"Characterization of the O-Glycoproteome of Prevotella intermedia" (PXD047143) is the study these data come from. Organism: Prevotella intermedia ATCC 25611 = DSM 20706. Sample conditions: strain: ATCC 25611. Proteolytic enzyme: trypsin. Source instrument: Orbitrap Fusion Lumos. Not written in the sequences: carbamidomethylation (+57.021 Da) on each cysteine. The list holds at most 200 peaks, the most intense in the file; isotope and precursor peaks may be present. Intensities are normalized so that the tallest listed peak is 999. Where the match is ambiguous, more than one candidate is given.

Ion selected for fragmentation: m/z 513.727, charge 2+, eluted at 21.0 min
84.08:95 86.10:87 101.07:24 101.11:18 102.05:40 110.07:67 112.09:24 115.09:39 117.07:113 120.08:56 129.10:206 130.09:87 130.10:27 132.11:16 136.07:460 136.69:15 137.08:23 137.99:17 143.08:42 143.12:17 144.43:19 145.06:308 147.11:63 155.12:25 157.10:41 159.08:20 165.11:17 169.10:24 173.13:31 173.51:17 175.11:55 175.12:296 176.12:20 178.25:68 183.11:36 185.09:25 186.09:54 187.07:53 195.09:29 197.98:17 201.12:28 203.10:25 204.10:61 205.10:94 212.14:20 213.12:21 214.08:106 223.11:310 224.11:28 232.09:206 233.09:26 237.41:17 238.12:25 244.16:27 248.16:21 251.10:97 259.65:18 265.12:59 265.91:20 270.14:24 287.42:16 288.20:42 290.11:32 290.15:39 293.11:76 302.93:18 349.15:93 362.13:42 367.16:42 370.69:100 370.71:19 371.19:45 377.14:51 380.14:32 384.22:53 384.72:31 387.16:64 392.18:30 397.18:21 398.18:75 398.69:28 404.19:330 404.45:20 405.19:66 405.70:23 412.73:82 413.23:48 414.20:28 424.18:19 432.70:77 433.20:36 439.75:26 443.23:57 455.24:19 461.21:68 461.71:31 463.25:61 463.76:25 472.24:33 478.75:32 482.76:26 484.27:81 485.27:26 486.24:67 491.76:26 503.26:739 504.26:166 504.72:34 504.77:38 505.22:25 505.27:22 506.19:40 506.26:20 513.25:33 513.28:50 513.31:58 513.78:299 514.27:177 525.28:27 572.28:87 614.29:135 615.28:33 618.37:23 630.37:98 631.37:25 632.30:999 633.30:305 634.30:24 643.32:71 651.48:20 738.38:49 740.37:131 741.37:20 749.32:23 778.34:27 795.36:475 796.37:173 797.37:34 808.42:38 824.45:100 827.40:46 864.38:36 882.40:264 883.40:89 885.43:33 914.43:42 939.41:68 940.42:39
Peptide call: SGSYEVNDR 99%
Formula: C41H63N13O18 | Intensity explained: 61% | Precursor neutral mass: 1025.439 Da
Labelled peaks: y1 = 175.12, y2 = 290.15, y3 = 404.19, y4 = 503.26, y5 = 632.30, y6 = 795.36, y6(2+) = 398.18, y7 = 882.40, y8 = 939.41, b2 = 145.06, b3 = 232.09, y3-17 = 387.16, y4-17 = 486.24, y5-18 = 614.29, y6-17 = 778.34, y7-18 = 864.38, y7-18(2+) = 432.70, y8-18(2+) = 461.21, b3-18 = 214.08, b4-18 = 377.14, b5-18 = 506.19, a2 = 117.07, a3 = 204.10, prec-18(2+) = 504.72, SY-28 internal = 223.11, SY-18 internal = 233.09, SY internal = 251.10, YE-28 internal = 265.12, YE internal = 293.11, SYE-18 internal = 362.13, SYE internal = 380.14, YEV internal = 392.18, imm E = 102.05, imm R-17 = 112.09, imm Y = 136.07, imm Y M+1 = 137.08, y1 M+1 = 176.12, SY-28 internal M+1 = 224.11, y6(2+) M+1 = 398.69, y3 M+1 = 405.19, y7-18(2+) M+1 = 433.20, y8-18(2+) M+1 = 461.71, y4 M+1 = 504.26, prec-18(2+) M+1 = 505.22, y5 M+1 = 633.30, y5 M+2 = 634.30, y6 M+1 = 796.37, y6 M+2 = 797.37, y7 M+1 = 883.40, y8 M+1 = 940.42